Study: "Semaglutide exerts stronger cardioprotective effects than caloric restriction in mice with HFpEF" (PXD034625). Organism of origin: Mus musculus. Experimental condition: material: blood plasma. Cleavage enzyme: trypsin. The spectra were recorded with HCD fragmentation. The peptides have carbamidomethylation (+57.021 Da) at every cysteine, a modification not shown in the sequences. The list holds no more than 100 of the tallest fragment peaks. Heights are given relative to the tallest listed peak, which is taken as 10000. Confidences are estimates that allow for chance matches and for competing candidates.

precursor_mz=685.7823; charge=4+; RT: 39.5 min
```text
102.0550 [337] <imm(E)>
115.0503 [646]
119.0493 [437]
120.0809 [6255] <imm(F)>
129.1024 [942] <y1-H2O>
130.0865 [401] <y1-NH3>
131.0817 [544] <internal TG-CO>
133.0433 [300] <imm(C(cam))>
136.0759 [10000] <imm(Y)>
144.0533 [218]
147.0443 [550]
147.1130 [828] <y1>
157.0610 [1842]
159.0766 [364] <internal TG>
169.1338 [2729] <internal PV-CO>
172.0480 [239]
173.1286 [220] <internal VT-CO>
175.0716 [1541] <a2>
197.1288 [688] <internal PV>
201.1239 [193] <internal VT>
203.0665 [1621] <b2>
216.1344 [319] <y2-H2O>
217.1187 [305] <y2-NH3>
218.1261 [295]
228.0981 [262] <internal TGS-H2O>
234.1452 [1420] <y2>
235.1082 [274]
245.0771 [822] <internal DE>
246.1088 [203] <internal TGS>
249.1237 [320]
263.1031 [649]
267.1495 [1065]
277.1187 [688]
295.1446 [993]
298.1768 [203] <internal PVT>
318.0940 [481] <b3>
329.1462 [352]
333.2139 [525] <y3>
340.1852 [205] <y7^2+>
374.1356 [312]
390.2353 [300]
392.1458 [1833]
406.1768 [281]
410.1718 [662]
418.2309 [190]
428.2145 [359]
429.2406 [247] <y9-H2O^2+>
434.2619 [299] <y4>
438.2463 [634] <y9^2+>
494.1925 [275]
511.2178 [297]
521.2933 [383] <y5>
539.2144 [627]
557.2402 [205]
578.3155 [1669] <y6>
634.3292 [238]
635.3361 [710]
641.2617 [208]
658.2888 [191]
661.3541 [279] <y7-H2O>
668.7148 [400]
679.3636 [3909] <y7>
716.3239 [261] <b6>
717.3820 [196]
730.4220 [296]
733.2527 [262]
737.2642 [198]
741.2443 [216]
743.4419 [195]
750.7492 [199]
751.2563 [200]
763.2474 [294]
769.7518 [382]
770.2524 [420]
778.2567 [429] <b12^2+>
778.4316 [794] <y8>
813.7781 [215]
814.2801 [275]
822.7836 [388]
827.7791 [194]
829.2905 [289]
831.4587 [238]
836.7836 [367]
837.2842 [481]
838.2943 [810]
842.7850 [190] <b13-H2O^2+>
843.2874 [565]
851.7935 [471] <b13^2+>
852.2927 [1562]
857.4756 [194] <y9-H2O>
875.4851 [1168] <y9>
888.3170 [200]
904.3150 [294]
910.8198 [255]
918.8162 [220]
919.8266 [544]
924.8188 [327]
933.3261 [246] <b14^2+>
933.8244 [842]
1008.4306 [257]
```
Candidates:
1) SDDEIRYECNYGFYPVTGSTVSK with an iron(III) ion in place of three protons (+52.911 Da) (unlocalised) - probable, 90%
Observed mass: 2739.100 Da